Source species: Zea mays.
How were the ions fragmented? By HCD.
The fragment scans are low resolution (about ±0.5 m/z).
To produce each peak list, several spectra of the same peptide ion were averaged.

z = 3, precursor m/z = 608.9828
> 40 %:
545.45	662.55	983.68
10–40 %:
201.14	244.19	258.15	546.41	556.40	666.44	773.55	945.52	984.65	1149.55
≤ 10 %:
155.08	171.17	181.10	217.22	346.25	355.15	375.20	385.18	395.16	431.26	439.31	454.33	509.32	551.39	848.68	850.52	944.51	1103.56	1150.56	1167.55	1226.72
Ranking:
1. EDGEAPDKPLDITVIGR, 0.99
Modified residues: none | Monoisotopic mass: 1823.9265 Da | Bond coverage: 9 of 16
Peak labels:
217.22 a2
431.26 b4
545.45 y5
546.41 y5 iso1
556.40 y10++
662.55 y12++
773.55 y7
848.68 y16++
983.68 y9
984.65 y9 iso1
1149.55 b11-H2O
1167.55 b11
1226.72 y11